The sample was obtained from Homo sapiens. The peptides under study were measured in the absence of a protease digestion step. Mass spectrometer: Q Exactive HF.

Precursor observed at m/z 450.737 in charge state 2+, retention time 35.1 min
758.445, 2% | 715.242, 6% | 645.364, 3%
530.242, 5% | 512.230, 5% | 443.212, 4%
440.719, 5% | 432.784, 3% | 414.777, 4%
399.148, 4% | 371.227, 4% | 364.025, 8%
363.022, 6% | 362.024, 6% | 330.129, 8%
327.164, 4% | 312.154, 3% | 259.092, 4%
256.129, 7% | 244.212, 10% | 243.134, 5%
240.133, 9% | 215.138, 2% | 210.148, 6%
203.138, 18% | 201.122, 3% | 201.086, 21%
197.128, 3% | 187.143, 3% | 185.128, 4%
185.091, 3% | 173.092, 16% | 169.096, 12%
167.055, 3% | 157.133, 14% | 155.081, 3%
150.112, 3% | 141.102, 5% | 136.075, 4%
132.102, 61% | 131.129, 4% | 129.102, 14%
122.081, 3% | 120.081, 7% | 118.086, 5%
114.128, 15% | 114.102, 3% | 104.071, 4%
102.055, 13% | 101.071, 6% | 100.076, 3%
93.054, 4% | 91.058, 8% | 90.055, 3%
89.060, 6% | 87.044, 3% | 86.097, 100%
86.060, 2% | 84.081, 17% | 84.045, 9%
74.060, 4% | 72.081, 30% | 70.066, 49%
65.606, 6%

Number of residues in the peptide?
Residues: 9.

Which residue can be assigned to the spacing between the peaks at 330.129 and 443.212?
The separation is 113.083, consistent with leucine or isoleucine (L/I) at residue mass 113.084.

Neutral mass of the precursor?
899.459 Da [(m/z − 1.00728) × 2].

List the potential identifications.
{"AEELSPAAL": "98%"}

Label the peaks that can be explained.
y1 = 132.102 | y2 = 203.138 | y4 = 371.227 | b2 = 201.086 | b3 = 330.129 | b4 = 443.212 | b5 = 530.242 | y2-H2O = 185.128 | b5-H2O = 512.230 | a2 = 173.092 | internal PA-CO = 141.102 | internal PA = 169.096 | internal SP = 185.091 | internal LS = 201.122 | internal EL-CO = 215.138 | internal PAA = 240.133 | internal EL = 243.134 | internal SPA = 256.129 | internal EE = 259.092 | internal SPAA = 327.164 | P immonium = 70.066 | E-H2O immonium = 84.045 | L/I immonium = 86.097 | E immonium = 102.055

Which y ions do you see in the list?
y1, y2 and y4.

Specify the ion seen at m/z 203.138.
Ion: y2. m/z: 203.138. Corresponds to the last 2 residues (AL), charge 1+.

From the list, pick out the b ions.
b2, b3, b4 and b5.

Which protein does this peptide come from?
Rho guanine nucleotide exchange factor 35 (ARHGEF35, A5YM69), residues 441 to 449; number of other genes with the same peptide: 1.